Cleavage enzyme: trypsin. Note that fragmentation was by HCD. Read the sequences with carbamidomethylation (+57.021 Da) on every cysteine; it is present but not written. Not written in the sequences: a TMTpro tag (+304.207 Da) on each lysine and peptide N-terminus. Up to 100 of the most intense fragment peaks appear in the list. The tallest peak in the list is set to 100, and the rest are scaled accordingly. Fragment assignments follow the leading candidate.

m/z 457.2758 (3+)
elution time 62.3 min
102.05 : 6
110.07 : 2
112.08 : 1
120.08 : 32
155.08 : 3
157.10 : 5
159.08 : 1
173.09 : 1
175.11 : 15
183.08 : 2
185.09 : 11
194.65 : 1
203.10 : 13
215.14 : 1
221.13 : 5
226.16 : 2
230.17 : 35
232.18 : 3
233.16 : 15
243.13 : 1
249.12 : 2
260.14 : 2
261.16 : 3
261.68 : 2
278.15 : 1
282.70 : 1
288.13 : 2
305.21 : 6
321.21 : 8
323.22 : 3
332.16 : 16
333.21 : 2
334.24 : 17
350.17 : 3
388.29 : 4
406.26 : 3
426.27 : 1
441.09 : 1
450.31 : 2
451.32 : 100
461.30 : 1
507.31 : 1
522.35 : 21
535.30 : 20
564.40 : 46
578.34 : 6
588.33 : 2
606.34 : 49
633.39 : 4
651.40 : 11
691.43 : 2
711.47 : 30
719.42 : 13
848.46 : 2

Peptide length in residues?
It contains 7 residues.

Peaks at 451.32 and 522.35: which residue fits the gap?
The peaks are 71.03 apart, matching alanine (A) with residue mass 71.04.

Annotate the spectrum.
y1 +K 451.32, y1++ 226.16, y2 +A 522.35, y2++ 261.68, y3 +E 651.40, b1 +T 406.26, b2 +E 535.30, b3 +A 606.34, b4 +I 719.42, b5 +E 848.46, y3-H2O 633.39, b3-H2O 588.33, a2 507.31, a3 578.34, a4 691.43, IE-CO internal 215.14, IE internal 243.13, Imm-E 102.05, whole tag 305.21

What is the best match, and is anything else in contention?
{"TEAIEAK": 0.99}

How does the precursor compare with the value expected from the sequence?
Theoretical m/z = 457.2776, thus error = -3.9 ppm.

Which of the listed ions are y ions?
y1, y2 and y3.

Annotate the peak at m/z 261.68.
Identity of m/z 261.68: y2++ - the last 2 residues (AK), charge 2+.